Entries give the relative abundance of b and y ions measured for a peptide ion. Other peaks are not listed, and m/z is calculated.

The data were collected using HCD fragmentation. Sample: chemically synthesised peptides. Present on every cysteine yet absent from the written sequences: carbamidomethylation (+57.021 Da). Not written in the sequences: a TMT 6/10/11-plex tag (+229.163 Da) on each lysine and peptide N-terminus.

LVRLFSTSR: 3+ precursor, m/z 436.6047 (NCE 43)
Mz 175.119 Int 86 (y1), Mz 262.151 Int 19 (y2), Mz 299.716 Int 35 (b3++), Mz 343.254 Int 100 (b1),
Mz 356.258 Int 9 (b4++), Mz 363.199 Int 24 (y3), Mz 429.792 Int 8 (b5++), Mz 433.746 Int 3 (y7++),
Mz 442.323 Int 50 (b2), Mz 450.231 Int 67 (y4), Mz 473.308 Int 8 (b6++), Mz 483.280 Int 10 (y8++),
Mz 523.832 Int 3 (b7++), Mz 567.348 Int 8 (b8++), Mz 597.299 Int 47 (y5), Mz 710.383 Int 26 (y6)

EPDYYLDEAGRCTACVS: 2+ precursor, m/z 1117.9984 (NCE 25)
Mz 359.213 Int 99 (b1), Mz 365.149 Int 4 (y3), Mz 456.266 Int 2 (b2), Mz 571.292 Int 100 (b3),
Mz 697.264 Int 2 (y6), Mz 734.356 Int 9 (b4), Mz 769.870 Int 7 (b11++), Mz 849.885 Int 5 (b12++),
Mz 897.419 Int 10 (b5), Mz 900.409 Int 6 (b13++), Mz 910.387 Int 5 (y8), Mz 938.896 Int 10 (y16++),
Mz 981.424 Int 14 (y9), Mz 1010.503 Int 6 (b6), Mz 1015.943 Int 22 (b15++), Mz 1065.477 Int 60 (b16++),
Mz 1110.467 Int 51 (y10), Mz 1125.530 Int 44 (b7), Mz 1225.494 Int 6 (y11), Mz 1254.573 Int 8 (b8),
Mz 1338.578 Int 4 (y12), Mz 1664.704 Int 12 (y14)

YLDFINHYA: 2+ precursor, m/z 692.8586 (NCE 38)
Mz 253.118 Int 16 (y2), Mz 390.177 Int 21 (y3), Mz 393.234 Int 25 (b1), Mz 504.220 Int 4 (y4),
Mz 506.318 Int 15 (b2), Mz 566.803 Int 16 (b7++), Mz 621.345 Int 100 (b3), Mz 648.335 Int 2 (b8++),
Mz 764.373 Int 1 (y6), Mz 768.413 Int 84 (b4), Mz 881.497 Int 46 (b5), Mz 995.540 Int 79 (b6),
Mz 1132.599 Int 1 (b7)

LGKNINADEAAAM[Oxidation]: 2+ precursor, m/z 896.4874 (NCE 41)
Mz 166.053 Int 28 (y1), Mz 237.090 Int 17 (y2), Mz 308.127 Int 2 (y3), Mz 343.254 Int 9 (b1),
Mz 400.276 Int 3 (b2), Mz 549.855 Int 27 (b6++), Mz 585.374 Int 11 (b7++), Mz 642.887 Int 100 (b8++),
Mz 707.409 Int 62 (b9++), Mz 742.927 Int 23 (b10++), Mz 757.534 Int 4 (b3), Mz 778.446 Int 7 (b11++),
Mz 871.577 Int 9 (b4), Mz 984.661 Int 3 (b5), Mz 1098.703 Int 4 (b6), Mz 1169.741 Int 1 (b7),
Mz 1284.768 Int 5 (b8), Mz 1413.810 Int 1 (b9)

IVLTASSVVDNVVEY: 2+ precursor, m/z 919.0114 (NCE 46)
Mz 182.081 Int 17 (y1), Mz 343.254 Int 80 (b1), Mz 442.323 Int 100 (b2), Mz 555.407 Int 89 (b3),
Mz 656.454 Int 80 (b4), Mz 727.492 Int 42 (b5), Mz 814.524 Int 32 (b6), Mz 901.556 Int 26 (b7),
Mz 1000.624 Int 3 (b8), Mz 1214.719 Int 4 (b10)

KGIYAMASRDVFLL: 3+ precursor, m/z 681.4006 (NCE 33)
Mz 132.102 Int 28 (y1), Mz 245.186 Int 44 (y2), Mz 294.218 Int 23 (b1++), Mz 322.728 Int 21 (b2++),
Mz 379.270 Int 95 (b3++), Mz 460.802 Int 74 (b4++), Mz 496.321 Int 64 (b5++), Mz 561.841 Int 56 (b6++),
Mz 597.359 Int 36 (b7++), Mz 776.440 Int 28 (b10++), Mz 825.974 Int 38 (b11++), Mz 899.508 Int 100 (b12++),
Mz 920.520 Int 26 (y8), Mz 956.050 Int 26 (b13++), Mz 1051.560 Int 23 (y9), Mz 1122.598 Int 28 (y10),
Mz 1285.661 Int 26 (y11)

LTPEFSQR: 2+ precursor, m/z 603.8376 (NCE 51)
Mz 175.119 Int 92 (y1), Mz 303.178 Int 12 (y2), Mz 343.254 Int 96 (b1), Mz 390.210 Int 10 (y3),
Mz 444.302 Int 100 (b2), Mz 537.278 Int 21 (y4), Mz 541.355 Int 2 (b3), Mz 666.321 Int 4 (y5),
Mz 670.397 Int 34 (b4), Mz 763.373 Int 9 (y6), Mz 864.421 Int 1 (y7)

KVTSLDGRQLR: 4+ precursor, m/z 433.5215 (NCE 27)
Mz 175.119 Int 7 (y1), Mz 288.203 Int 1 (y2), Mz 315.196 Int 100 (y5++), Mz 343.752 Int 1 (b2++),
Mz 372.709 Int 7 (y6++), Mz 394.276 Int 2 (b3++), Mz 416.262 Int 2 (y3), Mz 437.792 Int 10 (b4++),
Mz 439.275 Int 2 (b8+++), Mz 481.961 Int 2 (b9+++), Mz 494.334 Int 6 (b5++), Mz 519.656 Int 4 (b10+++),
Mz 551.847 Int 61 (b6++), Mz 572.825 Int 1 (y10++)